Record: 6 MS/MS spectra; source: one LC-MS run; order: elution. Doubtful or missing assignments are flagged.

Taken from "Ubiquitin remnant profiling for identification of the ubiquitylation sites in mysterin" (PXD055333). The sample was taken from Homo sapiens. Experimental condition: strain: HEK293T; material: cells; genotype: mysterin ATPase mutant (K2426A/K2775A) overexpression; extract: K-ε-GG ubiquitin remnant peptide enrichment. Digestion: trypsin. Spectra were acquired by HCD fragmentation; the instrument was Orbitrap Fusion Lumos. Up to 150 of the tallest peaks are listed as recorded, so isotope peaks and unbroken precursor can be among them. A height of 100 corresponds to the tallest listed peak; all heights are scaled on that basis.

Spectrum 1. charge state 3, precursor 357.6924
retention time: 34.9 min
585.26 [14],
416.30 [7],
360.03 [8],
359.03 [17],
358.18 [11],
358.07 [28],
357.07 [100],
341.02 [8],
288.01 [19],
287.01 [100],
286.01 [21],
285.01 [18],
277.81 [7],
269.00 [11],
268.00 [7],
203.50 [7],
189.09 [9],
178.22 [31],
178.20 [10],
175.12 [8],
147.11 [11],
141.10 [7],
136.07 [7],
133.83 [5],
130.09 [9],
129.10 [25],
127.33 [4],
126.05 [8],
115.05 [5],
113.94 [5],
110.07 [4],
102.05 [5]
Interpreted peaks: no ion series assigned
Suggested sequence: no reliable match

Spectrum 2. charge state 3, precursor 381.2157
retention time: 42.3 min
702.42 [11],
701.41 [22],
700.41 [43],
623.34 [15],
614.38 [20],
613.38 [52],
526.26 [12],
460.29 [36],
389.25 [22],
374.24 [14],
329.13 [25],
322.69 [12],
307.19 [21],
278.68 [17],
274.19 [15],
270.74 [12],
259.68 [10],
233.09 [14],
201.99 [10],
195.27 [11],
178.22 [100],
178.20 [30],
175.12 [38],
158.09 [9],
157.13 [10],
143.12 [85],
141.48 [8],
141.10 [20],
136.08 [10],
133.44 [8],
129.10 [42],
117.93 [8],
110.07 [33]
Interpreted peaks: no ion series assigned
Suggested sequence: unidentified

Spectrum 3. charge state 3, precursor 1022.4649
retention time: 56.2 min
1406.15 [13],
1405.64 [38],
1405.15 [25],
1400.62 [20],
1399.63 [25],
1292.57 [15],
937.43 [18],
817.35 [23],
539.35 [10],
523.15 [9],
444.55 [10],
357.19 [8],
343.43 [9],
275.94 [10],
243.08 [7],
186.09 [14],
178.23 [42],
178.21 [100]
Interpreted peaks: {"817.35": "y(7)", "1399.63": "y(12)", "1405.15": "y(25) 2+", "186.09": "b(3) +GGA", "1405.64": "y(25) 2+ M+1", "1406.15": "y(25) 2+ M+2"}
Suggested sequence: GGAAPEGPNEAEVTSGK(gg)PEQEVPDAEEEK (low, 60%)

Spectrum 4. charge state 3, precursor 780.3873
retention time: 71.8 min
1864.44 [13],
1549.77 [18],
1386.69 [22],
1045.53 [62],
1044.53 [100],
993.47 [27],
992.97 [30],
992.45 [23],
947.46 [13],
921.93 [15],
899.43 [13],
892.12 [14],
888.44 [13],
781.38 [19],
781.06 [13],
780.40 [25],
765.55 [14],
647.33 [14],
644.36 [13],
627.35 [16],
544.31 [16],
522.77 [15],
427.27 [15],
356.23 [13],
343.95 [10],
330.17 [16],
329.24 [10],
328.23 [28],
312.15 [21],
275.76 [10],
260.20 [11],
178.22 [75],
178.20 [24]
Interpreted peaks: {"260.20": "y(2) +IK", "947.46": "y(7)", "1044.53": "y(8) +P", "522.77": "y(8) 2+", "1386.69": "y(11) +DNL", "1549.77": "y(12) +Y", "992.45": "y(16) 2+", "356.23": "b(2) +K(gg)I", "427.27": "b(3) +A", "627.35": "b(5) +AE", "328.23": "a(2)", "329.24": "a(2) M+1", "1045.53": "y(8) M+1"}
Suggested sequence: K(gg)IAAEYYDNLPHYNSWIK (high, 90%)

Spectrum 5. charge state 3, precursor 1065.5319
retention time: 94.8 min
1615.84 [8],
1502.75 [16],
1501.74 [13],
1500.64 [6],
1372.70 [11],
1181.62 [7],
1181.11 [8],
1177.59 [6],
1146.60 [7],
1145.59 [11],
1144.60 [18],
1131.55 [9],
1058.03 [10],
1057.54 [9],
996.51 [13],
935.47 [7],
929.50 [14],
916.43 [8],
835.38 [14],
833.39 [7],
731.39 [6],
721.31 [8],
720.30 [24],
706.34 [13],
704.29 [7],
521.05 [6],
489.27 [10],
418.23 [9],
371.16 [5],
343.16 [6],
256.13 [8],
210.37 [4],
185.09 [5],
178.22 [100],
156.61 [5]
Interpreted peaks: {"418.23": "y(4)", "489.27": "y(5) +A", "929.50": "y(9)", "1057.54": "y(10) +Q", "1144.60": "y(11) +S", "1372.70": "y(13) +DL", "1501.74": "y(14) +E", "185.09": "b(2) +SP", "256.13": "b(3) +A", "343.16": "b(4) +S", "835.38": "b(8)", "704.29": "b(7)-H2O", "916.43": "b(9)-H2O", "371.16": "internal-PASD", "1502.75": "y(14) M+1"}
Suggested sequence: SPASDTYIVFGEAK(gg)IEDLSQQAQLAAAEK (high, 90%)

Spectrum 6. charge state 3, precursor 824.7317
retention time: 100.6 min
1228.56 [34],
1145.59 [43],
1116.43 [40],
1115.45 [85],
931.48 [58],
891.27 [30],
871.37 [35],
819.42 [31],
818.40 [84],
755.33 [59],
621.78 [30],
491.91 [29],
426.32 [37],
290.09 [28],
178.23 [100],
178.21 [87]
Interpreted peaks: {"755.33": "y(6)", "1115.45": "y(9) +NMD", "818.40": "b(6)", "931.48": "b(7) +I", "1145.59": "b(9) +VD"}
Suggested sequence: LK(gg)AEDFIVDVINMDYGMQEK (high, 90%)